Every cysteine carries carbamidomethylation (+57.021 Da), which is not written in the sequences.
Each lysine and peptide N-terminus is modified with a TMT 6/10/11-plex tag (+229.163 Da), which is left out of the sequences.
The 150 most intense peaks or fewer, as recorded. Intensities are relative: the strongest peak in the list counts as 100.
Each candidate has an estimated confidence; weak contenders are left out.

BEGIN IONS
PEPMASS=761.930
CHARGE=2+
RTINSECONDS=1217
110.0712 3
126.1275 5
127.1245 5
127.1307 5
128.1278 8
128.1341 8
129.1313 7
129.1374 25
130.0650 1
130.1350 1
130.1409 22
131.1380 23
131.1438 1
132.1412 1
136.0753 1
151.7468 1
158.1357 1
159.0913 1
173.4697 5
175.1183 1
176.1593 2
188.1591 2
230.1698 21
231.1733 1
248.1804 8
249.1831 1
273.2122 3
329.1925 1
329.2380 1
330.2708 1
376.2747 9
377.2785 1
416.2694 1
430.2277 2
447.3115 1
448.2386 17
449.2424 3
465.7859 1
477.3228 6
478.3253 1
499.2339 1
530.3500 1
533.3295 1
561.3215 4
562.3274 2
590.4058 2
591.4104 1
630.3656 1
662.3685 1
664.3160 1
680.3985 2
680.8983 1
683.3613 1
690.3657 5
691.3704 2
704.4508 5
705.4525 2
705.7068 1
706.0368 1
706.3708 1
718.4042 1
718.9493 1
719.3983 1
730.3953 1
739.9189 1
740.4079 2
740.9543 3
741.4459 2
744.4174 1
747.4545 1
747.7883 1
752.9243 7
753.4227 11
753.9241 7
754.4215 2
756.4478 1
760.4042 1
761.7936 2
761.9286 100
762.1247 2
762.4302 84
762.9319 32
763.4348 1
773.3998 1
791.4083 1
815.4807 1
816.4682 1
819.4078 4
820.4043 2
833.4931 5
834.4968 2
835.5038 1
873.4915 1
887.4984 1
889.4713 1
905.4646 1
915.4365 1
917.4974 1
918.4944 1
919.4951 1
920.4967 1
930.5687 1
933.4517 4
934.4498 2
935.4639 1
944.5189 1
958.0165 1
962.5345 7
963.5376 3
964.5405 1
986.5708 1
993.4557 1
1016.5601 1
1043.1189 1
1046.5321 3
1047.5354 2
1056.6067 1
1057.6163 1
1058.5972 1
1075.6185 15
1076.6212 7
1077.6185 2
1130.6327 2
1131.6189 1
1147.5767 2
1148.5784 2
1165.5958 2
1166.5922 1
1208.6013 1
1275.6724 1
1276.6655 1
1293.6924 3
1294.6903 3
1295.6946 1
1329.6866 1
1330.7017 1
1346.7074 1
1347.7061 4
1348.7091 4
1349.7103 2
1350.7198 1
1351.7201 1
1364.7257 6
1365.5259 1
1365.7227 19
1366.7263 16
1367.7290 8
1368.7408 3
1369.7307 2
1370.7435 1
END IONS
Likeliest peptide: W[Dioxidation]LEENLTK, very likely
Monoisotopic mass: 1521.8445 Da; Intensity explained: 76%; Bond coverage: 7 of 7; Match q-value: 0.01; Taxon: Chaetomium thermophilum; Observed mass: 1521.845 Da; Order not shown by the fragments: none
Peak annotations:
- prec^2, 761.9286
- prec^2 M+1, 762.4302
- prec^2 M+2, 762.9319
- tag reporter, 129.1374
- tag reporter, 131.1380
- tag reporter, 130.1409
- tag ion, 230.1698
- b1, 448.2386
- y7, 1075.6185
- prec-NH3^2, 753.4227
- y1, 376.2747
- tag reporter, 128.1341
- tag reporter, 128.1278
- tag reporter, 129.1313
- y7 M+1, 1076.6212
- prec-NH3^2 M+1, 753.9241
- prec-H2O^2, 752.9243
- y6, 962.5345
- y2, 477.3228
- b3, 690.3657
- y5, 833.4931
- tag reporter, 126.1275
- tag reporter, 127.1307
- tag reporter, 127.1245
- y4, 704.4508
- b2, 561.3215
- b4, 819.4078
- b5, 933.4517
- y6 M+1, 963.5376
- b1 M+1, 449.2424
- b6, 1046.5321
- y3, 590.4058
- b6 M+1, 1047.5354
- y7 M+2, 1077.6185
- y5 M+1, 834.4968
- b3 M+1, 691.3704
- b4 M+1, 820.4043
- b7, 1147.5767
- b5 M+1, 934.4498
- y4 M+1, 705.4525
- prec-NH3^2 M+2, 754.4215
- b7 M+1, 1148.5784
- b2 M+1, 562.3274
- tag ion M+1, 231.1733
- y7-NH3, 1058.5972
- y1 M+1, 377.2785
- y2 M+1, 478.3253
- prec^2 M+3, 763.4348
- tag reporter, 131.1438
- a4, 791.4083
- y6 M+2, 964.5405
- tag reporter, 130.1350
- y6-H2O, 944.5189
- y5-H2O, 815.4807
- y3 M+1, 591.4104
- a3, 662.3685
- tag reporter M+1, 132.1412
- a2, 533.3295
- y5-NH3, 816.4682
- y5 M+2, 835.5038
- imm W, 159.0913
- y7-H2O, 1057.6163
- b5-H2O, 915.4365

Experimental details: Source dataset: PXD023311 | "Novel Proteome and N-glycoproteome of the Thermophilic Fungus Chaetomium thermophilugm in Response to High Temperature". The sample was obtained from Thermochaetoides thermophila. Sample details: strain: CGMCC 3.17990; material: mycelium; medium: CCM medium; time: 3 days growth; temperature: 30, 50 and 55 °C mixed in one TMT set; fraction: 15. Proteins were proteolysed with trypsin. Fragmentation by HCD; spectra measured on Q Exactive Plus.